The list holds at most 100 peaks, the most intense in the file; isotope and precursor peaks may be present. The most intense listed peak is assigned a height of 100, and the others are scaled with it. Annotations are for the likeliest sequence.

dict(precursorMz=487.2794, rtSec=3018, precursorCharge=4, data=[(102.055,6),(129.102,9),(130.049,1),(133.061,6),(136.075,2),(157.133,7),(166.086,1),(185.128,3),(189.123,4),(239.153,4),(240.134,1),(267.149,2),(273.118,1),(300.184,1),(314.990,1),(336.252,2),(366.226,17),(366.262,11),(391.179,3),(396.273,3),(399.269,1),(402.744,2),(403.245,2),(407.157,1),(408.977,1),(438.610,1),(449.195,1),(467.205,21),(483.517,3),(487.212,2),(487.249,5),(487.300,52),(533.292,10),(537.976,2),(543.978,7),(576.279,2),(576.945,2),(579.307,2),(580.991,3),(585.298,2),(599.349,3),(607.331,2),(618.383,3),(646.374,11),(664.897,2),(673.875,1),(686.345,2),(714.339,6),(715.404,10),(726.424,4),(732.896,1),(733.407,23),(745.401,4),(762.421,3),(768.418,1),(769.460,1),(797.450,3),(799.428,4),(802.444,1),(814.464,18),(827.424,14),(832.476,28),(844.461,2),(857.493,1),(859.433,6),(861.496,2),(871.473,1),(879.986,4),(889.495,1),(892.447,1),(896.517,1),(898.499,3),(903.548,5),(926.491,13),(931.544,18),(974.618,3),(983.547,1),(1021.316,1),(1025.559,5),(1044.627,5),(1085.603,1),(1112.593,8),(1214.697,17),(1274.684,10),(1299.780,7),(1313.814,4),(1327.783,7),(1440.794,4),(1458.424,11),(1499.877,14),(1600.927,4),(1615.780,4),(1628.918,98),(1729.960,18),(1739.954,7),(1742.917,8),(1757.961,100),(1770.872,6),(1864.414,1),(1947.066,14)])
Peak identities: [(102.055, "imm E"), (189.123, "y2"), (267.149, "b5²⁺"), (438.610, "b12³⁺"), (533.292, "b5"), (618.383, "a6"), (646.374, "b6"), (715.404, "b7-H2O"), (733.407, "b7"), (802.444, "y15-H2O²⁺"), (814.464, "b8-H2O"), (832.476, "b8"), (889.495, "y16²⁺"), (903.548, "a9"), (931.544, "b9"), (1044.627, "b10"), (1313.814, "b12"), (1499.877, "b14"), (1600.927, "a15"), (1628.918, "b15"), (1729.960, "a16"), (1739.954, "b16-H2O"), (1757.961, "b16")]
Putative IDs:
#1 APRAHLSVVLLRGEEELG (prob. 0.90)
PTMs: none
Chemical formula: C85H144N26O26
Share of listed intensity explained: 51%
Observed mass: 1945.088 Da
Order not fixed by the main ion series: A1-P2, R3-H5, L11-R12, G13-E14, L17-G18

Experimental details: Sample: Bos taurus. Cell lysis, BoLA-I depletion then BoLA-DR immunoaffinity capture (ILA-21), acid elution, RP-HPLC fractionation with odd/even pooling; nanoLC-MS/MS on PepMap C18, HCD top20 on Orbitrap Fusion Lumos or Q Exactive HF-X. Sample preparation did not include digestion with a protease.